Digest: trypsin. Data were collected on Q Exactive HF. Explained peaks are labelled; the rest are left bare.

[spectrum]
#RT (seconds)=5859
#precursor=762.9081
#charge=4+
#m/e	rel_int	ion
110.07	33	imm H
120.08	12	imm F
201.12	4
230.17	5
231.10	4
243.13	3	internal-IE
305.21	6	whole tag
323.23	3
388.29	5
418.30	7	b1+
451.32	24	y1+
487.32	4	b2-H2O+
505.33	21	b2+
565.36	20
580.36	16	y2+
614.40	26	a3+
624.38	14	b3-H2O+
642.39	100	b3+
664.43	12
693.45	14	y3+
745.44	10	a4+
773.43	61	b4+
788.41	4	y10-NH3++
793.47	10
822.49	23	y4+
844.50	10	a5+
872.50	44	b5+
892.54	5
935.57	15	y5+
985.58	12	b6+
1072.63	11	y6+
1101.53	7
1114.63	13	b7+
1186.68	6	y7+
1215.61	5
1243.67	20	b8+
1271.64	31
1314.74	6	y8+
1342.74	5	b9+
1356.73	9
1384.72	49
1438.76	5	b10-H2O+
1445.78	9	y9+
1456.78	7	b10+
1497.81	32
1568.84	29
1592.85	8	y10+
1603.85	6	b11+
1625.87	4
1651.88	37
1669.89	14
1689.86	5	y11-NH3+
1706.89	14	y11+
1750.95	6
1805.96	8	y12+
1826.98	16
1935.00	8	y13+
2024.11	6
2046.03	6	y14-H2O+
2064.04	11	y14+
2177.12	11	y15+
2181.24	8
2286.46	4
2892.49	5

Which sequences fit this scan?
1) [+304.2071]-ISHMVIEEVNFMQNHLEIEK[+304.2071] (very strong)